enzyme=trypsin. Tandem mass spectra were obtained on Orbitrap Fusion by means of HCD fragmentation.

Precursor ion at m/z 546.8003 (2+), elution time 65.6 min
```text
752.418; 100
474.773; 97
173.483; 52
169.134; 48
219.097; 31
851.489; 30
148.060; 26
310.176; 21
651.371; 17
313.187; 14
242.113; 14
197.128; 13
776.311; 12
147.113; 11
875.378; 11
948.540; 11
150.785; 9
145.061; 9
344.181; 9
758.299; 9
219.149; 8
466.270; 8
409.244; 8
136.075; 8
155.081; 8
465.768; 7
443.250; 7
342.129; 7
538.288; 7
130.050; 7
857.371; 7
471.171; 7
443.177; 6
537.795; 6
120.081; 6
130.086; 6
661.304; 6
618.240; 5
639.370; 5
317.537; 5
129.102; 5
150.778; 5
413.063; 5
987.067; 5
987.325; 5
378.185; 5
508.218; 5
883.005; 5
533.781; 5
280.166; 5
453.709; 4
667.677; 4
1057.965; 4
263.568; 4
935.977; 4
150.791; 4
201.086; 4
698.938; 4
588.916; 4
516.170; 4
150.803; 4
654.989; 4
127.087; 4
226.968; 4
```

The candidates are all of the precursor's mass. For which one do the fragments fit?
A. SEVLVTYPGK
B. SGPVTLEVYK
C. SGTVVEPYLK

Choose B, SGPVTLEVYK. Matched b and y ions by option: 1 for A, 11 for B and 4 for C.

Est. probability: 0.99
Ions assigned:
ion	m/z
int. GP-CO	127.087
y1-H2O	129.102
y1-NH3	130.086
imm Y	136.075
b2	145.061
y1	147.113
int. GP	155.081
int. PV-CO	169.134
int. PV	197.128
b3	242.113
y2	310.176
int. TLE	344.181
y3	409.244
int. VTLE	443.250
y8-H2O++	465.768
y8-H2O++ M+1	466.270
y8++	474.773
precursor-H2O++	537.795
y4	538.288
int. PVTLEV	639.370
y5	651.371
y6	752.418
y7	851.489
y8	948.540